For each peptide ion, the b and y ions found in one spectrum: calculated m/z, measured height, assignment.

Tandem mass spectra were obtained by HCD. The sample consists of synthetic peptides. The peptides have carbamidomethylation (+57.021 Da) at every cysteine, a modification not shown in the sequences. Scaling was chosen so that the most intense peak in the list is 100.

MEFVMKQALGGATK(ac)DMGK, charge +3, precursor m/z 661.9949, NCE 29
	147.113  22 (y1)
	204.134  17 (y2)
	261.090  80 (b2)
	335.175  21 (y3)
	361.181  5 (y6(2+))
	408.159  25 (b3)
	450.202  20 (y4)
	483.233  3 (b8(2+))
	507.227  13 (b4)
	620.307  19 (y5)
	673.858  20 (y13(2+))
	721.355  31 (y6)
	739.379  24 (y14(2+))
	788.913  15 (y15(2+))
	792.392  6 (y7)
	849.413  23 (y8)
	862.447  39 (y16(2+))
	906.435  100 (y9)
	926.968  12 (y17(2+))
	965.458  25 (b8)
	1019.519  27 (y10)
	1218.615  5 (y12)

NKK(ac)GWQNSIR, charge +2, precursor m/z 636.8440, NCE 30
	175.119  10 (y1)
	243.145  20 (b2)
	288.203  3 (y2)
	375.235  3 (y3)
	413.251  33 (b3)
	470.272  2 (b4)
	489.278  7 (y4)
	515.775  6 (y8(2+))
	579.823  25 (y9(2+))
	617.337  14 (y5)
	656.352  2 (b5)
	784.410  2 (b6)
	803.416  12 (y6)
	860.437  100 (y7)
	1030.543  76 (y8)

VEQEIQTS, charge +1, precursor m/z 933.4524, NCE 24
	335.156  12 (y3)
	357.177  9 (b3)
	448.240  8 (y4)
	486.219  48 (b4)
	577.283  7 (y5)
	599.304  100 (b5)
	705.341  15 (y6)
	727.362  73 (b6)
	828.410  67 (b7)

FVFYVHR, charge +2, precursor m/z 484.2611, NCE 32
	175.119  15 (y1)
	247.144  22 (b2)
	287.658  2 (y4(2+))
	312.178  9 (y2)
	361.193  10 (y5(2+))
	394.213  5 (b3)
	410.727  2 (y6(2+))
	411.246  20 (y3)
	557.276  2 (b4)
	574.310  35 (y4)
	721.378  100 (y5)
	820.446  8 (y6)

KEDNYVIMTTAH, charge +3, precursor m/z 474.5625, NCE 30
	156.077  100 (y1)
	227.114  16 (y2)
	258.145  2 (b2)
	280.628  3 (y5(2+))
	325.643  2 (b5(2+))
	328.162  14 (y3)
	429.209  32 (y4)
	468.236  5 (y8(2+))
	487.215  18 (b4)
	560.250  39 (y5)
	650.278  59 (b5)
	673.334  39 (y6)
	749.346  33 (b6)
	862.430  9 (b7)

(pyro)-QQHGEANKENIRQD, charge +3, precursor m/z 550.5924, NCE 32
	134.045  4 (y1)
	240.098  11 (b2)
	262.103  3 (y2)
	282.114  2 (b5(2+))
	377.157  45 (b3)
	387.691  3 (y6(2+))
	418.204  29 (y3)
	434.178  16 (b4)
	451.738  26 (y7(2+))
	503.223  25 (b9(2+))
	508.760  11 (y8(2+))
	531.289  29 (y4)
	544.278  22 (y9(2+))
	560.244  8 (b10(2+))
	563.221  47 (b5)
	608.799  12 (y10(2+))
	634.258  38 (b6)
	637.310  86 (y11(2+))
	645.331  100 (y5)
	694.837  4 (b12(2+))
	705.840  29 (y12(2+))
	748.301  36 (b7)
	774.374  82 (y6)
	876.396  8 (b8)
	902.469  9 (y7)
	1016.512  3 (y8)

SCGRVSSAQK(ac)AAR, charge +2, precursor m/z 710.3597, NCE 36
	175.119  54 (y1)
	246.156  6 (y2)
	248.070  39 (b2)
	305.091  4 (b3)
	317.193  14 (y3)
	461.193  20 (b4)
	487.299  16 (y4)
	552.267  20 (b10(2+))
	586.828  21 (y11(2+))
	615.357  14 (y5)
	686.394  19 (y6)
	773.426  33 (y7)
	805.362  17 (b8)
	860.458  100 (y8)
	933.421  37 (b9)
	959.527  74 (y9)
	1103.526  15 (b10)
	1174.563  7 (b11)
	1245.600  19 (b12)

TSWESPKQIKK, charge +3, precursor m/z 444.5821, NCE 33
	147.113  88 (y1)
	189.087  75 (b2)
	275.208  44 (y2)
	322.726  2 (y5(2+))
	371.253  39 (y6(2+))
	375.166  2 (b3)
	388.292  19 (y3)
	414.769  54 (y7(2+))
	479.290  39 (y8(2+))
	516.350  26 (y4)
	572.330  74 (y9(2+))
	615.846  70 (y10(2+))
	644.445  18 (y5)
	741.498  79 (y6)
	828.530  100 (y7)
	957.573  61 (y8)

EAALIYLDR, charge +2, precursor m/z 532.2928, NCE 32
	175.119  18 (y1)
	201.087  18 (b2)
	272.124  25 (b3)
	290.146  6 (y2)
	340.192  3 (y5(2+))
	385.208  7 (b4)
	403.230  15 (y3)
	498.292  1 (b5)
	566.293  100 (y4)
	679.377  76 (y5)
	792.461  26 (y6)
	863.499  26 (y7)
	934.536  2 (y8)

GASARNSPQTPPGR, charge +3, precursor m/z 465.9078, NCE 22
	129.066  15 (b2)
	175.119  2 (y1)
	213.627  34 (y4(2+))
	216.098  3 (b3)
	264.150  8 (y5(2+))
	322.659  3 (b7(2+))
	329.193  11 (y3)
	371.186  15 (b8(2+))
	376.706  19 (y7(2+))
	426.246  100 (y4)
	435.215  35 (b9(2+))
	443.236  2 (b5)
	485.739  41 (b10(2+))
	527.294  53 (y5)
	555.294  6 (y10(2+))
	557.279  4 (b6)
	590.813  13 (y11(2+))
	634.329  67 (y12(2+))
	644.311  26 (b7)
	655.352  8 (y6)
	741.364  5 (b8)
	752.405  3 (y7)
	869.422  10 (b9)
	970.470  11 (b10)

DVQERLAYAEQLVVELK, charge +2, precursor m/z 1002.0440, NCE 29
	147.113  29 (y1)
	260.197  71 (y2)
	389.239  43 (y3)
	488.308  57 (y4)
	587.376  14 (y5)
	588.288  14 (b10(2+))
	652.318  71 (b11(2+))
	708.859  100 (b12(2+))
	758.394  43 (b13(2+))
	812.426  29 (b7)
	944.531  29 (y16(2+))
	975.489  29 (b8)
	1046.526  14 (b9)
	1175.569  14 (b10)
	1303.628  14 (b11)